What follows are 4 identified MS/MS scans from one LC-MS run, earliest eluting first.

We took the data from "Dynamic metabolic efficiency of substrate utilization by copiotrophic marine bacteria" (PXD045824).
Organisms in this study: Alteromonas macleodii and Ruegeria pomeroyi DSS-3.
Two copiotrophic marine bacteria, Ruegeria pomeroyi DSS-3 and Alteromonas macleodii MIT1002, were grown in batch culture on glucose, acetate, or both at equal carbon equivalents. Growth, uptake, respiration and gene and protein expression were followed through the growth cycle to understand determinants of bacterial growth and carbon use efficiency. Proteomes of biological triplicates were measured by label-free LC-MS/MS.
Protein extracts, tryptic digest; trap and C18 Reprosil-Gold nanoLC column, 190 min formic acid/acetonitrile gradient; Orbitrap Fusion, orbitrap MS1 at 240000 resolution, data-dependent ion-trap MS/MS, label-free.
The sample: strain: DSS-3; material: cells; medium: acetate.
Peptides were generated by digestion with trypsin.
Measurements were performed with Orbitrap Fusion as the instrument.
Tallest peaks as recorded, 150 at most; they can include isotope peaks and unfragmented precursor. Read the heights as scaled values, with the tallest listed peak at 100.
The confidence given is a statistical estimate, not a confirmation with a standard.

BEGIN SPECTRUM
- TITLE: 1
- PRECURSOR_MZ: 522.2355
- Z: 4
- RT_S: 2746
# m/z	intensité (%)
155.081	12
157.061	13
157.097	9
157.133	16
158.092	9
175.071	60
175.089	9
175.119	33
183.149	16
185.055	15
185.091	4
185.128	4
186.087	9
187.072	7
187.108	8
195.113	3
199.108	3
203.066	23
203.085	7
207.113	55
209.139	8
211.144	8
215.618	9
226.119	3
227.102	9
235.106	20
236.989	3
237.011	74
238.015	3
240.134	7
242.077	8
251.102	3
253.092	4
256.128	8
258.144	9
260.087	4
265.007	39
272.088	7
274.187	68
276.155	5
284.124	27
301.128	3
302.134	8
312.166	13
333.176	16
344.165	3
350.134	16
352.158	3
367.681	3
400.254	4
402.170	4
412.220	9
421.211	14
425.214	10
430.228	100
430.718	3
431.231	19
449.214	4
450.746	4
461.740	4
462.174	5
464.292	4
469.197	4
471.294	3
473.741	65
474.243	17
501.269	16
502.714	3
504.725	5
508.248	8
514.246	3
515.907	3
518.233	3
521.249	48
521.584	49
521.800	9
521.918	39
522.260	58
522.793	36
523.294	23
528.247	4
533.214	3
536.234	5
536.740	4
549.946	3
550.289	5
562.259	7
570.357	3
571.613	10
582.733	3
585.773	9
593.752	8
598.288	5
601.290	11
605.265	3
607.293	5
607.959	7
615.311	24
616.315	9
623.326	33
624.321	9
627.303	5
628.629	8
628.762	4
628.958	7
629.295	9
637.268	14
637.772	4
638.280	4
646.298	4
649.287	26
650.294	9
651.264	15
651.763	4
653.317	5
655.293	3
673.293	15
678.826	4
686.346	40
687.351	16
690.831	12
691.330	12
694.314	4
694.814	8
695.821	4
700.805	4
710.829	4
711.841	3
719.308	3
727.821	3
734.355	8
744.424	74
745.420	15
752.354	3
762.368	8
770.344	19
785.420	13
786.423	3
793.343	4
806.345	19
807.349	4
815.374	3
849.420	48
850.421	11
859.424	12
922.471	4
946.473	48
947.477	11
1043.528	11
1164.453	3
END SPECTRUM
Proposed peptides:
- DSGDYKDHVM[+15.9949]HVANAPGEK [firm, 99%]
Stretches of unproven order: D1-S2, D4-K6, H8-M10, E18-K19
Peak annotations: y2 = 276.155, y3 = 333.176, y4 = 430.228, y4^2+ = 215.618, y5 = 501.269, y6 = 615.311, y7 = 686.346, y8 = 785.420, y9 = 922.471, y9^2+ = 461.740, y12^2+ = 653.317, y13^2+ = 710.829, y17^3+ = 628.629, b2 = 203.066, b3 = 260.087, b10 = 1164.453, b10^2+ = 582.733, b11^2+ = 651.264, b12^2+ = 700.805, b14^2+ = 793.343, y2-H2O = 258.144, y4-H2O = 412.220, y6-NH3 = 598.288, b2-H2O = 185.055, b3-H2O = 242.077, a2 = 175.071, internal APG = 226.119, internal PGE = 284.124, internal DHV = 352.158, y4 M+1 = 431.231, y6 M+1 = 616.315, y17^3+ M+1 = 628.958, y17^3+ M+2 = 629.295, b11^2+ M+1 = 651.763, y7 M+1 = 687.351, y8 M+1 = 786.423
Likely also present: YADSSPPPEPHDVR, charge 3, m/z 522.91; its peaks: y1 = 175.119, b2 = 235.106, y2 = 274.187, b3 = 350.134, y5 = 623.326, y7 = 849.420, y8 = 946.473, y9 = 1043.528

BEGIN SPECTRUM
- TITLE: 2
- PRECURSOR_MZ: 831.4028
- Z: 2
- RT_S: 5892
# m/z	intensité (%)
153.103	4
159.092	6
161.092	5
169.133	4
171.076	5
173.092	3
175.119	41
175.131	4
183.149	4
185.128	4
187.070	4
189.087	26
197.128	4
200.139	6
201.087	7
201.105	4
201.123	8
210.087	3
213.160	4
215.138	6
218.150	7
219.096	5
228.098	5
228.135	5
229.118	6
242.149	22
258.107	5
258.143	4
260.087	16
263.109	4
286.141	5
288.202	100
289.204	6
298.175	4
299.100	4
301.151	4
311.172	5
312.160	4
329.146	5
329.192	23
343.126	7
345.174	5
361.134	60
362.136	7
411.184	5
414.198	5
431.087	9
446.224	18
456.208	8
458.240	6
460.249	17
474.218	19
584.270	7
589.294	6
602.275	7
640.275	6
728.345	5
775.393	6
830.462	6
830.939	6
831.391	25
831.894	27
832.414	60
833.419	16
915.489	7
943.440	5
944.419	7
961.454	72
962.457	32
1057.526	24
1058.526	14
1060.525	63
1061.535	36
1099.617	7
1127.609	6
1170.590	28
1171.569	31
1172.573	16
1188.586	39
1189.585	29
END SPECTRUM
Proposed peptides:
- TSGDIQVEGSVEGDIR [firm, 99%]
Stretches of unproven order: T1-S2, G3-D4, E8-G9, S10-V11, G13-D14
Peak annotations: y1 = 175.119, y2 = 288.202, y4 = 460.249, y5 = 589.294, y7 = 775.393, y9 = 961.454, y10 = 1060.525, y11 = 1188.586, b2 = 189.087, b4 = 361.134, b5 = 474.218, b6 = 602.275, y9-H2O = 943.440, b2-H2O = 171.076, b3-H2O = 228.098, b4-H2O = 343.126, b5-H2O = 456.208, b6-H2O = 584.270, a2 = 161.092, a5 = 446.224, internal EG = 187.070, internal QV-CO = 200.139, internal DI-CO = 201.123, internal QV = 228.135, internal DI = 229.118, internal IQ = 242.149, internal SGD = 260.087, internal GDI = 286.141, internal GDIQ = 414.198, y2 M+1 = 289.204, b4 M+1 = 362.136, y9 M+1 = 962.457, y10 M+1 = 1061.535, y11 M+1 = 1189.585

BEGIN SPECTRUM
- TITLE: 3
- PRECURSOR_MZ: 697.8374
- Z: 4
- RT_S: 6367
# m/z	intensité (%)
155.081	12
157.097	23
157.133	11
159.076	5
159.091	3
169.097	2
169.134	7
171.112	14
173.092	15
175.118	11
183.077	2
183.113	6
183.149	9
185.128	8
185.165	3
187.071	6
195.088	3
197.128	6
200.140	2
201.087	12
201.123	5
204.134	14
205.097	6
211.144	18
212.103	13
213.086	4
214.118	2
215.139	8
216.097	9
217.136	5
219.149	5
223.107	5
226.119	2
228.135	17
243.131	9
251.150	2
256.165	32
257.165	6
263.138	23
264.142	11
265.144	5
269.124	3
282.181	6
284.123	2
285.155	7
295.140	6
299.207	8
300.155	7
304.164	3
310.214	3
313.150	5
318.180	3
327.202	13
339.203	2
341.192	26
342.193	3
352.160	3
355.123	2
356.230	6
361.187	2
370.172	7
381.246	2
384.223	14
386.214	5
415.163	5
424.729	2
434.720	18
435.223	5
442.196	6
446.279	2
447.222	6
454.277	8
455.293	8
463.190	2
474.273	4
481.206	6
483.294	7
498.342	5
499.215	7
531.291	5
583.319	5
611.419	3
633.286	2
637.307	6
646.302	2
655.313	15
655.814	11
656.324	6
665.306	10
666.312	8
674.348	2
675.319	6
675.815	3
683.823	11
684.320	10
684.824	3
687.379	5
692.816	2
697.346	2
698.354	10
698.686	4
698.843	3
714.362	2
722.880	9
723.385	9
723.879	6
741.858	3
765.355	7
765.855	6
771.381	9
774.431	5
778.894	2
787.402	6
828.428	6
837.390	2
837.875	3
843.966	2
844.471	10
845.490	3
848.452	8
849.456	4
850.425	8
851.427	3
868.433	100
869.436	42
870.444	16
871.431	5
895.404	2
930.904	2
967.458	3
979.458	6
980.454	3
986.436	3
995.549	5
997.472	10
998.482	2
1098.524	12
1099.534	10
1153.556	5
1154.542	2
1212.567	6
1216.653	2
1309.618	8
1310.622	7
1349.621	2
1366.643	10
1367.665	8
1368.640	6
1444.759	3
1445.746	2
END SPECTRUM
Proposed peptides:
- GVVAGVFGLEADGSYGPNTEPGMELHGK [firm, 99%]
Stretches of unproven order: G1-V2, F7-G8, L9-D12, G13-S14, G27-K28
Peak annotations: y2 = 204.134, y3 = 341.192, y4 = 454.277, y5 = 583.319, y6 = 714.362, y7 = 771.381, y8 = 868.433, y8^2+ = 434.720, y9 = 997.472, y10 = 1098.524, y11 = 1212.567, y12 = 1309.618, y12^2+ = 655.313, y13 = 1366.643, y13^2+ = 683.823, y14^2+ = 765.355, y16^2+ = 837.390, b2 = 157.097, b3 = 256.165, b4 = 327.202, b5 = 384.223, b6 = 483.294, b8 = 687.379, y8-H2O = 850.425, y9-H2O = 979.458, y12-H2O^2+ = 646.302, y13-NH3 = 1349.621, a4 = 299.207, a5 = 356.230, a6 = 455.293, internal GP = 155.081, internal AD-CO = 159.076, internal VA = 171.112, internal EA-CO = 173.092, internal EA-H2O = 183.077, internal AD = 187.071, internal HG = 195.088, internal EA = 201.087, internal FG = 205.097, internal PN = 212.103, internal LE-CO = 215.139, internal NT = 216.097, internal VAG = 228.135, internal LE = 243.131, internal LH = 251.150, internal GPN = 269.124, internal EPG = 284.123, internal PNT-H2O = 295.140, internal GLE = 300.155, internal GVF = 304.164, internal PNT = 313.150, internal FGL = 318.180, internal GVFG = 361.187, internal GPNT = 370.172, internal EPGM = 415.163, internal PNTE = 442.196, internal FGLE = 447.222, internal PGMELH = 665.306, y3 M+1 = 342.193, y8^2+ M+1 = 435.223, y12^2+ M+1 = 655.814, internal PGMELH M+1 = 666.312, y13^2+ M+1 = 684.320, y13^2+ M+2 = 684.824, y14^2+ M+1 = 765.855, y8-H2O M+1 = 851.427, y8 M+1 = 869.436, y8 M+2 = 870.444, y9-H2O M+1 = 980.454, y9 M+1 = 998.482, y10 M+1 = 1099.534, y12 M+1 = 1310.622

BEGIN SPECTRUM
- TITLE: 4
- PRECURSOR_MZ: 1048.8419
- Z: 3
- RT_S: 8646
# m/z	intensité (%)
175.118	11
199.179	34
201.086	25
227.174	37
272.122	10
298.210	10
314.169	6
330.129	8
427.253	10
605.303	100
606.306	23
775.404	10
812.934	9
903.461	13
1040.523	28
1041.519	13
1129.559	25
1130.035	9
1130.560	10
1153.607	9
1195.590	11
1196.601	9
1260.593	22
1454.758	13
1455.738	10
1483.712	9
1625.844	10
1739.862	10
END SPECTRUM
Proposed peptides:
- LLAEAEEMGC[+57.0215]TTVDGLGMLLHQAVPGFER [good, 90%]
Stretches of unproven order: A5-M8, G9-V13, G15-L16, G17-L19, A23-V24, P25-E28
Peak annotations: y1 = 175.118, y5 = 605.303, y7 = 775.404, y8 = 903.461, y9 = 1040.523, y10 = 1153.607, y13 = 1454.758, y15^2+ = 812.934, y16 = 1739.862, y21^2+ = 1129.559, b2 = 227.174, b3 = 298.210, b4 = 427.253, a2 = 199.179, internal AE = 201.086, internal AEA = 272.122, internal LAE = 314.169, internal EAE = 330.129, y5 M+1 = 606.306, y9 M+1 = 1041.519